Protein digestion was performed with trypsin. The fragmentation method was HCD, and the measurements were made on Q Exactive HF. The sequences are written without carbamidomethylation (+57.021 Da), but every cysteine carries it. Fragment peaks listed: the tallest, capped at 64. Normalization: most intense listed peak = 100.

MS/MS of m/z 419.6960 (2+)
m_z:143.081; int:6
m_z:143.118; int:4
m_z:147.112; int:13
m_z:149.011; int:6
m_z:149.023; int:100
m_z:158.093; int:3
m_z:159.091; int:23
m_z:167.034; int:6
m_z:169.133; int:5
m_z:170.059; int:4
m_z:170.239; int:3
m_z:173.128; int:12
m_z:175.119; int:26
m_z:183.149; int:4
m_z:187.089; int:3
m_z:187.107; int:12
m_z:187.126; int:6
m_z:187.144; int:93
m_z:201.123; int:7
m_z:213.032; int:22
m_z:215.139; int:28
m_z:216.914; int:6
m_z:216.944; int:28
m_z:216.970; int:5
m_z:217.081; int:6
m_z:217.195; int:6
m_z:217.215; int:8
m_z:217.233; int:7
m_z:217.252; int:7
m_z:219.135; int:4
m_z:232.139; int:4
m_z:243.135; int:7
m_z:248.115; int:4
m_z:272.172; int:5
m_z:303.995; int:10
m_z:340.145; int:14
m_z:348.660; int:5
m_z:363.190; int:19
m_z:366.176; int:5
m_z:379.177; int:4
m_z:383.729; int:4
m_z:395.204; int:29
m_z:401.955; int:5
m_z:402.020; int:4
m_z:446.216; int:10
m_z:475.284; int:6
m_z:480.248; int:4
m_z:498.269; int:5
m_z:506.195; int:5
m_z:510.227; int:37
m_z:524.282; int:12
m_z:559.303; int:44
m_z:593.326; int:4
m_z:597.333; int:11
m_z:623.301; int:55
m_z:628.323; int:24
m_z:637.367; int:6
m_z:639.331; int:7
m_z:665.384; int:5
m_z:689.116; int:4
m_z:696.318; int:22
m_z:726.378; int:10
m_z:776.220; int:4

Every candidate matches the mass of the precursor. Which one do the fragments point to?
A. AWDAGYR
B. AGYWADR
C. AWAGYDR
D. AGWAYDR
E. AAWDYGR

E fits best. Ion types: b and y; matched: 2 for A, 1 for B, 2 for C, 1 for D and 7 for E.

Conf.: almost certain
What each peak is:
m/z 510.227: y4
m/z 395.204: y3
m/z 175.119: y1
m/z 159.091: immonium W
m/z 696.318: y5
m/z 340.145: y5-NH3^2
m/z 143.081: b2
m/z 348.660: y5^2
m/z 232.139: y2
m/z 158.093: y1-NH3